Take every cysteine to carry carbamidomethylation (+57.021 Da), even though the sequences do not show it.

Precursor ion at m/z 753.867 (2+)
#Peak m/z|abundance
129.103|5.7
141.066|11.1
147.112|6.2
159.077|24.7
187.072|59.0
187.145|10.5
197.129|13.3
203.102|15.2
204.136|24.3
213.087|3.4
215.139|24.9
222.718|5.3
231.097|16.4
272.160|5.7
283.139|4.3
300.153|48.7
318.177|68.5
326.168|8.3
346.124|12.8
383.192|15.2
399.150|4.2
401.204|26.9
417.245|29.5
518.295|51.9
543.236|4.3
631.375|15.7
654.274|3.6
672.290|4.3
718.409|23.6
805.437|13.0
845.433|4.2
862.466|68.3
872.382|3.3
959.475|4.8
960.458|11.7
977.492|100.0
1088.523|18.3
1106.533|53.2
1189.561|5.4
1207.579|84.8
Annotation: y1 +K = 147.112, y2 +G = 204.136, y3 +N = 318.177, y4 +V = 417.245, y5 +T = 518.295, y6 +L = 631.375, y7 +S = 718.409, y8 +S = 805.437, y9 +G = 862.466, y10 +D = 977.492, y11 +E = 1106.533, y12 +T = 1207.579, b2 +GE = 187.072, b3 +I = 300.153, b4 +T = 401.204, b12 = 1189.561, y1-H2O = 129.103, y9-NH3 = 845.433, y10-H2O = 959.475, y10-NH3 = 960.458, y11-H2O = 1088.523, b4-H2O = 383.192, a2 = 159.077, a3 = 272.160, int(IT-CO) = 187.145, int(IT-H2O) = 197.129, int(TE-CO) = 203.102, int(TE-H2O) = 213.087, int(IT) = 215.139, int(TE) = 231.097, int(TED) = 346.124
Sequence: GEITEDGSSLTVNGK (confidence 0.99)
Molecular formula: C61H103N17O27
Calculated mass: 1505.7209 Da
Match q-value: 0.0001
Order taken from the database: G1-E2

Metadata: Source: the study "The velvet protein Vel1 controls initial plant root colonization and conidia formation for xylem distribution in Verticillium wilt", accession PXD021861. Organism(s): Verticillium dahliae JR2. Digested with trypsin. Measurements were performed with Q Exactive HF as the instrument. Multiply charged fragments may be listed at their singly charged m/z, since the data were charge-deconvoluted.